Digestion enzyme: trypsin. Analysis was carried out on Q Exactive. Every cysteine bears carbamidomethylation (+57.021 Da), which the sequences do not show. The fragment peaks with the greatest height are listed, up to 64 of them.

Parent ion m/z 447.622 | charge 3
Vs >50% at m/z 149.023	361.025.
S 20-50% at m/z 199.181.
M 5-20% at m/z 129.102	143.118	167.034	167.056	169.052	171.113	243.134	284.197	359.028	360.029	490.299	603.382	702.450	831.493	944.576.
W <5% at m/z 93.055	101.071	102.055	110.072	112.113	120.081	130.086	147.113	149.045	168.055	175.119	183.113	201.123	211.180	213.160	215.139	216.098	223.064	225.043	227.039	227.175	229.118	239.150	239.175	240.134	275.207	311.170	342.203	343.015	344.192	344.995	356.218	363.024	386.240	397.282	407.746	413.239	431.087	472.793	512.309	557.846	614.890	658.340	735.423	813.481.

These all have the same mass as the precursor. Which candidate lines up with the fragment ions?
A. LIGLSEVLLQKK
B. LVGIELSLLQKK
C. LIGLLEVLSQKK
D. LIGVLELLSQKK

Pick C, LIGLLEVLSQKK. Count of matched b and y ions: 8 for A, 4 for B, 12 for C and 7 for D.

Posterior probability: 99%
Peak labels: y1 (147.113), y2 (275.207), y4 (490.299), y5 (603.382), y6 (702.450), y7 (831.493), y8 (944.576), y8++ (472.793), y10++ (557.846), b2 (227.175), b3 (284.197), b4 (397.282), y1-H2O (129.102), y1-NH3 (130.086), y3-NH3 (386.240), y7-H2O (813.481), a2 (199.181), internal-LEV (342.203), internal-SQK (344.192), internal-LLE (356.218), internal-GLLE (413.239), immonium Q (101.071), immonium E (102.055)